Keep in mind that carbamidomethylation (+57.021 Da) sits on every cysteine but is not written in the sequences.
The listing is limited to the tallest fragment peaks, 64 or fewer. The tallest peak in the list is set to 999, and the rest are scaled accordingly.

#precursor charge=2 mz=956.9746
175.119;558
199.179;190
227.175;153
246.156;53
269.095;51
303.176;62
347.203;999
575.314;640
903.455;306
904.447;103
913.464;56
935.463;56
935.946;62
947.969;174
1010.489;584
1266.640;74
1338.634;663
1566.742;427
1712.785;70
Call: LIANFGTGVDNVDLDTAR and a sodium ion in place of a proton (+21.982 Da), position not fixed by the fragments - toss-up
Observed mass: 1911.935 Da
Identified fragments: y1 (175.119), a2 (199.179), b2 (227.175), y2 (246.156), y3 (347.203), y5 (575.314), y8 (903.455), parent-H2O²⁺ (947.969), b10 (1010.489), b13 (1338.634), b15 (1566.742)

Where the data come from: The sample derives from Hyphomicrobium sp. MC8b. The sample: strain: MC8b; material: cells; medium: mineral minimal medium; time: exponential phase; genome: PRJEB40967. The proteins underwent trypsin digestion. Instrument | Q Exactive HF.